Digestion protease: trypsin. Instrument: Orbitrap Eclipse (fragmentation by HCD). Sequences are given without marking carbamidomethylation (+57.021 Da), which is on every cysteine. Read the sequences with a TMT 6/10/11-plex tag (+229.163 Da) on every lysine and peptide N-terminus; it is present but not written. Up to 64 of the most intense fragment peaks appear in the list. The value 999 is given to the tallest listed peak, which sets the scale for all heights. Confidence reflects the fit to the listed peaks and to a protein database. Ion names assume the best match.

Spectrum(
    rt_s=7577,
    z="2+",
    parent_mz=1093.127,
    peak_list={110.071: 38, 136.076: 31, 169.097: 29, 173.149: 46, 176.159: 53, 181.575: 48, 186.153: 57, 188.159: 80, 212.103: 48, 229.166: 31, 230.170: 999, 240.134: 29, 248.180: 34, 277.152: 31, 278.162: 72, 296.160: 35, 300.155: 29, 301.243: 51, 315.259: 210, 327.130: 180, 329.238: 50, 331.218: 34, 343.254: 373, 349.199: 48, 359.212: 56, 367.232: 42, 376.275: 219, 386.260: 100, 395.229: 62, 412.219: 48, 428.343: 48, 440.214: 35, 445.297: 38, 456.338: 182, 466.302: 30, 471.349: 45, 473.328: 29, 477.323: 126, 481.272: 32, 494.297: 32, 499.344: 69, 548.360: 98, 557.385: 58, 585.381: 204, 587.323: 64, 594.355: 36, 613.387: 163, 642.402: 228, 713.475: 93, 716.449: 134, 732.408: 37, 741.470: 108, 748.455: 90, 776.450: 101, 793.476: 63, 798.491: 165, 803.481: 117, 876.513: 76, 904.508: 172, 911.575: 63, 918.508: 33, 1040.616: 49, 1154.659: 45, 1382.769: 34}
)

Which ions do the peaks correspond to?
- 376.275: y_1
- 477.323: y_2
- 548.360: y_3
- 716.449: y_5
- 803.481: y_6
- 918.508: y_7
- 343.254: b_1
- 456.338: b_2
- 585.381: b_3
- 642.402: b_4
- 741.470: b_5
- 798.491: b_6
- 911.575: b_7
- 1040.616: b_8
- 1154.659: b_9
- 1382.769: b_11
- 315.259: a_1
- 428.343: a_2
- 557.385: a_3
- 713.475: a_5
- 169.097: int. PA
- 240.134: int. PAA
- 300.155: int. LEG
- 230.170: cleaved tag

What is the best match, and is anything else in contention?
LLEGVGLENLDSPAATK
Conf.: 0.99
Competing matches: none

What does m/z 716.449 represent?
m/z 716.449 represents y_5, namely the last 5 residues (PAATK), charge 1+.

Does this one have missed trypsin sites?
Missed cleavages: none.

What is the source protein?
DnaJ heat shock protein family (Hsp40) member C13 (Dnajc13, D4AFX7), residues 2145 to 2161.

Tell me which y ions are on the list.
y1, y2, y3, y5, y6 and y7.